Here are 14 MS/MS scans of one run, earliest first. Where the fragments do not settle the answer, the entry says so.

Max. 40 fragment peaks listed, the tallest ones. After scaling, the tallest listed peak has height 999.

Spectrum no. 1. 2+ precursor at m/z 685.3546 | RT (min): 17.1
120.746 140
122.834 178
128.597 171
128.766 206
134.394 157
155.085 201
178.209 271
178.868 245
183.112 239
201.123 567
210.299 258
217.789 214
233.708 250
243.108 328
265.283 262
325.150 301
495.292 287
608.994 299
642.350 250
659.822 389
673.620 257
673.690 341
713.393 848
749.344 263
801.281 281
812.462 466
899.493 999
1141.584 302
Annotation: {"a2": 201.123, "internal-NQ": 243.108, "b3-H2O": 325.150, "y5": 642.350, "y6": 713.393, "y7": 812.462, "y8": 899.493, "y10": 1141.584}
Putative peptide: EVNQSVATEHKK 90%
PTMs: none
Precursor error: -3.7 ppm
Explained intensity: 45%
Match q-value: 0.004
Neutral mass: 1368.695 Da
Termini: one end was not made by the enzyme

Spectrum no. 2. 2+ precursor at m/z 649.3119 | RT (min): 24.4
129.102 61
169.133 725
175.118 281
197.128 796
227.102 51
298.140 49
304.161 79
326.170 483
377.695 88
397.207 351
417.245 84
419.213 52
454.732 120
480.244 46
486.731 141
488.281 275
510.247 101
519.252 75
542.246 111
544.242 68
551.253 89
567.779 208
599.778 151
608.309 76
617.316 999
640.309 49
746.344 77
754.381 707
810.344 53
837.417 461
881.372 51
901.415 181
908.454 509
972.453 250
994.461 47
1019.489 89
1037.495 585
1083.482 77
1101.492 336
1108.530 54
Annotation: {"a2": 169.133, "y1": 175.118, "b2": 197.128, "y2": 304.161, "b3": 326.170, "y6²⁺": 377.695, "b4": 397.207, "y3": 417.245, "y8-CH4SO²⁺": 454.732, "b5-CH4SO": 480.244, "y8²⁺": 486.731, "y4": 488.281, "y9-CH4SO²⁺": 519.252, "y9-H2O²⁺": 542.246, "b5": 544.242, "y9²⁺": 551.253, "parent-CH4SO²⁺": 617.316, "parent-H2O²⁺": 640.309, "b7-CH4SO": 746.344, "y6": 754.381, "b7": 810.344, "y7-CH4SO": 837.417, "b8": 881.372, "y7": 901.415, "y8-CH4SO": 908.454, "y8": 972.453, "b9": 994.461, "y9-CH4SO": 1037.495, "y9-H2O": 1083.482, "y9": 1101.492, "y10-CH4SO": 1108.530}
Putative peptide: [+26.0157]-VAEAM[+15.9949]HEAIER 70%
Neutral mass: 1296.609 Da

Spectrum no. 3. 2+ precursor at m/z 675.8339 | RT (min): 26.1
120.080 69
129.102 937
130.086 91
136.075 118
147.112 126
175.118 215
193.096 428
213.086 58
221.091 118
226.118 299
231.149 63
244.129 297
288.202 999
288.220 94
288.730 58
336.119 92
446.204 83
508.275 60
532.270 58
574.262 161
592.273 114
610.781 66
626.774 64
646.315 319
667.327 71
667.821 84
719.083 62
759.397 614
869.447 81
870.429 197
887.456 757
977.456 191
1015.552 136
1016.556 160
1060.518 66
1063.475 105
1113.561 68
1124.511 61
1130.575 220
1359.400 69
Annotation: {"imm(Y)": 136.075, "y1": 175.118, "a2": 193.096, "b2": 221.091, "internal-DK": 244.129, "y2": 288.202, "b3": 336.119, "b4-H2O": 446.204, "y8²⁺": 508.275, "y4": 532.270, "b5-H2O": 574.262, "b5": 592.273, "y5": 646.315, "parent-NH3²⁺": 667.327, "y6": 759.397, "y7-H2O": 869.447, "y7-NH3": 870.429, "y7": 887.456, "y8": 1015.552, "y8+i": 1016.556, "b9": 1063.475, "y9-NH3": 1113.561, "y9": 1130.575}
Putative peptide: GYDKQLNEDLR 99%
PTMs: none
Precursor error: -3.2 ppm
Explained intensity: 69%
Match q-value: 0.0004
Neutral mass: 1349.653 Da
Termini: one end was not made by the enzyme

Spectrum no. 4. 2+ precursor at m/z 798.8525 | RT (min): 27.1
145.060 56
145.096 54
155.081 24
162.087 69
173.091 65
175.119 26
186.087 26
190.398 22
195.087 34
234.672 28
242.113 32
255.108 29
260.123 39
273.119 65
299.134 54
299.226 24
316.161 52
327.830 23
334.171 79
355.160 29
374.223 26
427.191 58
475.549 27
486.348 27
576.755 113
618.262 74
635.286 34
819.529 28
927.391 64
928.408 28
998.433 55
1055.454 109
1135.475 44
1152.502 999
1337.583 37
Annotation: {"internal-SG": 145.060, "a2": 145.096, "b2-H2O": 155.081, "b2": 173.091, "y1": 175.119, "internal-GQ": 186.087, "b3-H2O": 242.113, "internal-SGQ-H2O": 255.108, "b3": 260.123, "internal-SGQ": 273.119, "b4-H2O": 299.134, "internal-PGAE": 355.160, "b5-H2O": 427.191, "y9²⁺": 576.755, "y4-NH3": 618.262, "y4": 635.286, "y6": 927.391, "y7": 998.433, "y8": 1055.454, "y9-NH3": 1135.475, "y9": 1152.502, "y11": 1337.583}
Putative peptide: TASGQPGAEYW[+31.9898]QNR 85%
PTMs: dioxidation on W11
Precursor error: -3.8 ppm
Explained intensity: 82%
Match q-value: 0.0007
Neutral mass: 1595.690 Da

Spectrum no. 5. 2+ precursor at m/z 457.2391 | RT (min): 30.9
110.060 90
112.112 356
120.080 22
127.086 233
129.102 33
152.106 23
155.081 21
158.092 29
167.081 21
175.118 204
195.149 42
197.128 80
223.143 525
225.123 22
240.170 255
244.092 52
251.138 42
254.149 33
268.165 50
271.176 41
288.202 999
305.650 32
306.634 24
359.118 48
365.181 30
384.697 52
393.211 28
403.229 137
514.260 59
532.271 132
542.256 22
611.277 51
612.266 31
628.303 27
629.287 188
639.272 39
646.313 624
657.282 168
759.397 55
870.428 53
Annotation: {"a1": 127.086, "b1": 155.081, "y1-NH3": 158.092, "y1": 175.118, "a2": 240.170, "internal-NE": 244.092, "b2-NH3": 251.138, "b2": 268.165, "y2-NH3": 271.176, "y2": 288.202, "internal-NED": 359.118, "b3-NH3": 365.181, "y3": 403.229, "y4-H2O": 514.260, "y4": 532.271, "y5-H2O": 628.303, "y5-NH3": 629.287, "y5": 646.313, "y6": 759.397}
Putative peptide: [+26.0157]-QLNEDLR 90%
PTMs: an acetaldehyde adduct on the N-terminus
Precursor error: -3.1 ppm
Explained intensity: 65%
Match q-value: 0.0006
Neutral mass: 912.464 Da

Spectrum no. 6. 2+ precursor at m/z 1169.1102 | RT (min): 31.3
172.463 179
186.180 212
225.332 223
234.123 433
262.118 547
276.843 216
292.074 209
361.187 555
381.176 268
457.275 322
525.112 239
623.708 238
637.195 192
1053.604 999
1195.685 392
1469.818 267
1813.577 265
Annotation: {"a2": 234.123, "b2": 262.118, "b3": 361.187, "internal-PDPA": 381.176, "y5": 457.275, "y11": 1053.604, "y13": 1195.685}
Putative peptide: NFVPDPAQSSVAAPAAQTKPAAAK 60%
Neutral mass: 2336.206 Da

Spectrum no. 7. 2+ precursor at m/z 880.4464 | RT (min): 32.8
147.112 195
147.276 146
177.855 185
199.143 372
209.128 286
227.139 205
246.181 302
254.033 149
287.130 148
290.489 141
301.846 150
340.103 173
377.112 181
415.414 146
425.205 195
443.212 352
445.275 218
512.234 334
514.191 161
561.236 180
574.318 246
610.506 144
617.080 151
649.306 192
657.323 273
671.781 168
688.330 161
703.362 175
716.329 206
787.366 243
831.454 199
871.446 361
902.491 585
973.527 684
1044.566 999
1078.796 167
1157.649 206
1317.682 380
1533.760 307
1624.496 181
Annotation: {"y1": 147.112, "a2": 199.143, "b2-H2O": 209.128, "b2": 227.139, "y2": 246.181, "internal-SEC[+57.0215]": 377.112, "b4-H2O": 425.205, "b4": 443.212, "y5": 445.275, "y6": 574.318, "b12-H2O²⁺": 649.306, "a6": 688.330, "y7": 703.362, "b6": 716.329, "b7": 787.366, "y8": 831.454, "parent-H2O²⁺": 871.446, "y9": 902.491, "y10": 973.527, "y11": 1044.566, "y12": 1157.649, "y13": 1317.682, "y15": 1533.760}
Putative peptide: [+42.0106]-LASEC[+57.0215]LAAAKEEGAAVK 90%
PTMs: acetylation on the N-terminus and carbamidomethylation on C5
Precursor error: -2.2 ppm
Explained intensity: 71%
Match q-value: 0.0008
Neutral mass: 1758.878 Da

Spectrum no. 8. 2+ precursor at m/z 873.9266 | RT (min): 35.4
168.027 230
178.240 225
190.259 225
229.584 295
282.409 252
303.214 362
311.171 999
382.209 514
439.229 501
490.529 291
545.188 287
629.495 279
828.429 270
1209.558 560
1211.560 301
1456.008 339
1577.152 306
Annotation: {"b3": 311.171, "b4": 382.209, "b5": 439.229, "y10": 1209.558}
Putative peptide: [+26.0157]-IGNAGVSIC[+57.0215]C[+57.0215]LDDAKK 40%
Neutral mass: 1745.839 Da

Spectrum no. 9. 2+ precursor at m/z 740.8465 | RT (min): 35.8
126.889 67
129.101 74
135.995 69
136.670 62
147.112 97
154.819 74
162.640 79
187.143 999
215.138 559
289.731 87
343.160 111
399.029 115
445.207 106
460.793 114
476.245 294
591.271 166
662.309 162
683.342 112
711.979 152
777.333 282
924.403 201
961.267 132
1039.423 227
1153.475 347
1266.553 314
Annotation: {"y1-H2O": 129.101, "y1": 147.112, "a2": 187.143, "b2": 215.138, "internal-LND": 343.160, "y5": 476.245, "y6": 591.271, "y7": 662.309, "y8": 777.333, "y9": 924.403, "y10": 1039.423, "y11": 1153.475, "y12": 1266.553}
Putative peptide: TILNDFDAN[+0.9840]GSGQK 99%
PTMs: deamidation on N9
Precursor error: -3.9 ppm
Explained intensity: 77%
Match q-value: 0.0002
Neutral mass: 1479.678 Da

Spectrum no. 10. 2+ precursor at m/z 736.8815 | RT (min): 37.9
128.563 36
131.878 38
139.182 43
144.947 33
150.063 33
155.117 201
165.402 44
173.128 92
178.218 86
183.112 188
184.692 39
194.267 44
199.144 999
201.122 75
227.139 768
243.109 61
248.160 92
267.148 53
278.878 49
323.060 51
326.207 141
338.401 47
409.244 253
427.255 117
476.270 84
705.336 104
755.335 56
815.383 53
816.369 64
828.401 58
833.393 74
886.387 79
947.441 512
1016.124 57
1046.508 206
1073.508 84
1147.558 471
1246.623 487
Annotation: {"internal-VT-CO": 173.128, "internal-VT-H2O": 183.112, "a2": 199.144, "internal-VT": 201.122, "b2": 227.139, "internal-NQ": 243.109, "y2": 248.160, "b3": 326.207, "b4-H2O": 409.244, "b4": 427.255, "y4": 476.270, "y6": 705.336, "y7-H2O": 815.383, "y7-NH3": 816.369, "y7": 833.393, "y8": 947.441, "y9": 1046.508, "y10": 1147.558, "y11": 1246.623}
Putative peptide: [+26.0157]-TVVTVNQNDDLTK 80%
Neutral mass: 1471.748 Da

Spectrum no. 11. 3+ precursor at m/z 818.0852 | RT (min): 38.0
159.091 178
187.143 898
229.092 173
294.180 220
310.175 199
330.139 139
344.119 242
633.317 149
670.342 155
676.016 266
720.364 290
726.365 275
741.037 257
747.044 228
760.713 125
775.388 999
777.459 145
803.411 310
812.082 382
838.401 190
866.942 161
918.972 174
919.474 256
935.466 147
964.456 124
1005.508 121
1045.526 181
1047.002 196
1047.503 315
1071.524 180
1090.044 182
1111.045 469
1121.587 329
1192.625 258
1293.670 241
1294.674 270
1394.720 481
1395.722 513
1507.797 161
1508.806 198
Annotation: {"y2": 310.175, "internal-SNQ": 330.139, "internal-NND": 344.119, "y16-NH3²⁺": 866.942, "y17²⁺": 918.972, "y17²⁺+i": 919.474, "y20²⁺": 1090.044, "y10": 1121.587, "y11": 1192.625, "y12": 1293.670, "y12+i": 1294.674, "y13": 1394.720, "y13+i": 1395.722, "y14": 1507.797, "y14+i": 1508.806}
Putative peptide: GVNNDISNQLTTAGELRVGAEYK with an M+3 precursor 90%
PTMs: none
Explained intensity: 35%
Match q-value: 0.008
Neutral mass: 2451.234 Da (M+3 peak)

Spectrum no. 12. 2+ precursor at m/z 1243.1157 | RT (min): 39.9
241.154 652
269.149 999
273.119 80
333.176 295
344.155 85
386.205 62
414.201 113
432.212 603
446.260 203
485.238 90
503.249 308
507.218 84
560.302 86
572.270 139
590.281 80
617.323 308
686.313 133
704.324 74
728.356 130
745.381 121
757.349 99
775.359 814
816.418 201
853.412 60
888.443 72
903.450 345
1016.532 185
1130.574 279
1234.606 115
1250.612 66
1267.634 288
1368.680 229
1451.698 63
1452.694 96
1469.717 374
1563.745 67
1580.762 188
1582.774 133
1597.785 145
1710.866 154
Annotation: {"a2": 241.154, "b2": 269.149, "internal-ASN": 273.119, "y3": 333.176, "internal-ASNA": 344.155, "internal-SNAL": 386.205, "b3-H2O": 414.201, "b3": 432.212, "y4": 446.260, "b4-H2O": 485.238, "b4": 503.249, "y5": 560.302, "b5-H2O": 572.270, "b5": 590.281, "y6": 617.323, "b6-H2O": 686.313, "b6": 704.324, "y7-NH3": 728.356, "y7": 745.381, "b7-H2O": 757.349, "b7": 775.359, "y8": 816.418, "b8": 888.443, "y9": 903.450, "y10": 1016.532, "y11": 1130.574, "parent-NH3²⁺": 1234.606, "y12-NH3": 1250.612, "y12": 1267.634, "y13": 1368.680, "b13-H2O": 1451.698, "b13-H2O+i": 1452.694, "y15-NH3": 1580.762, "b14": 1582.774, "y15": 1597.785, "y16": 1710.866}
Putative peptide: [+26.0157]-ELYASNALQTTHNLSAQGNLGEK 90%
PTMs: an acetaldehyde adduct on the N-terminus
Precursor error: -3.1 ppm
Explained intensity: 93%
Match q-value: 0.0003
Neutral mass: 2484.217 Da

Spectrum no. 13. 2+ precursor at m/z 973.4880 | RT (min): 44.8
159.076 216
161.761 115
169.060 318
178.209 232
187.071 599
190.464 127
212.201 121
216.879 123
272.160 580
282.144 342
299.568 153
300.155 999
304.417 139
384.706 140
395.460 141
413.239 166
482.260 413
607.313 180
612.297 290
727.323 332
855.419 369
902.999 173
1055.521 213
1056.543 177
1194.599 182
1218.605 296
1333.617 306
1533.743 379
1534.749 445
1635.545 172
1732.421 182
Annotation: {"a2": 159.076, "b2-H2O": 169.060, "b2": 187.071, "a3": 272.160, "b3-H2O": 282.144, "b3": 300.155, "b4": 413.239, "b5-H2O": 482.260, "y5": 612.297, "y6": 727.323, "y7": 855.419, "y10": 1218.605, "y11": 1333.617, "y13": 1533.743, "y13+i": 1534.749}
Putative peptide: [+42.0106]-SGLISLDYSIKDYSNTK 85%
PTMs: acetylation on the N-terminus
Precursor error: -3.4 ppm
Explained intensity: 70%
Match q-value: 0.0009
Neutral mass: 1944.961 Da

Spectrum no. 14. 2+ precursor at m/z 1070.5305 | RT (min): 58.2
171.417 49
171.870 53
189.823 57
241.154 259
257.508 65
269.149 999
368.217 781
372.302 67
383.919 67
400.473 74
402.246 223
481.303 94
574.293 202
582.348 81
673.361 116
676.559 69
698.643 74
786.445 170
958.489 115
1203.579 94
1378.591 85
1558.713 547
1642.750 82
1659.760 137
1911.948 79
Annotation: {"a2": 241.154, "b2": 269.149, "b3": 368.217, "y3": 402.246, "b4": 481.303, "y5": 574.293, "b5": 582.348, "y6": 673.361, "y7": 786.445, "y9": 958.489, "y11": 1203.579, "y14": 1558.713, "y15": 1659.760}
Putative peptide: [+26.0157]-IEVITPEENMGDIVGDLNR 90%
PTMs: an acetaldehyde adduct on the N-terminus
Precursor error: -2.5 ppm
Explained intensity: 82%
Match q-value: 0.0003
Neutral mass: 2139.046 Da

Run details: Sample: Flavobacterium johnsoniae UW101. Recorded for this sample: strain: UW101; extract: SDS-PAGE gel bands, trypsin digest. The enzyme used for digestion was trypsin. Acquisition instrument: Orbitrap Fusion Lumos.